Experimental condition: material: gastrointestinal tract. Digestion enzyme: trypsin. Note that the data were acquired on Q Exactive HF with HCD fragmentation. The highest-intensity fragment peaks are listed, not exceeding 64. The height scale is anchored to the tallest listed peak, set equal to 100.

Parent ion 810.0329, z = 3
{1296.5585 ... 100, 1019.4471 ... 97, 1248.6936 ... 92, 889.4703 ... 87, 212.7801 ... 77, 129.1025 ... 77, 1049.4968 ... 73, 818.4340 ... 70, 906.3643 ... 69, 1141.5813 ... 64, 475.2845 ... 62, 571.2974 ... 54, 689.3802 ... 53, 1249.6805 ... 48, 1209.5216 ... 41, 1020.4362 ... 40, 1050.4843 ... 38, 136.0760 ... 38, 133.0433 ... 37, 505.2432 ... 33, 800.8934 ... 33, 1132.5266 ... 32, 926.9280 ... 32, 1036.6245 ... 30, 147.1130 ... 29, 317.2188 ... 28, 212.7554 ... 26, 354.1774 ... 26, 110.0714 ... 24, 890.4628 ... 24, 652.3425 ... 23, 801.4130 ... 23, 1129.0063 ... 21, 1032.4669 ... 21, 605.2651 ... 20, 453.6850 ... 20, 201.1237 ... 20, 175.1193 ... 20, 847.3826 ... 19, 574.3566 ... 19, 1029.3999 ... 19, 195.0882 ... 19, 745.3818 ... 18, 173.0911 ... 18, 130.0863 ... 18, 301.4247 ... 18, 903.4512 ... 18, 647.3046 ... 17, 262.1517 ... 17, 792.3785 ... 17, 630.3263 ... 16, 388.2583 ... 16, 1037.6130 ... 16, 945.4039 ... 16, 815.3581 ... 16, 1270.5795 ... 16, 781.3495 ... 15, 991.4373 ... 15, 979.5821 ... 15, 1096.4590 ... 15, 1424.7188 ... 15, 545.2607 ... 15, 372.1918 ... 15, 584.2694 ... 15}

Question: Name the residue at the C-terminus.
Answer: Lysine [K].

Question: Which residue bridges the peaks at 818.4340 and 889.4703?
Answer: Observed difference: 71.0363. Matching residue: alanine (A). Residue mass: 71.0371.

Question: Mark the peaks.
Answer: y12 1296.5585; b9 1019.4471; y9 889.4703; y1-H2O 129.1025; y10 1049.4968; y8 818.4340; b8 906.3643; y5 475.2845; y7 689.3802; y11 1209.5216; immonium C(cam) 133.0433; b10 1132.5266; y1 147.1130; y3 317.2188; y10-NH3 1032.4669; y11++ 605.2651; b8++ 453.6850; int LS 201.1237; y6 574.3566; b2 173.0911; y1-NH3 130.0863; y4 388.2583

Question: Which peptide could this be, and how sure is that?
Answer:
#1 ATNSEKDC[+57.0215]ILSC[+57.0215]C[+57.0215]AEDVSAGLK - secure, 99%

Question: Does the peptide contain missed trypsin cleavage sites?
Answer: 1 (after K6).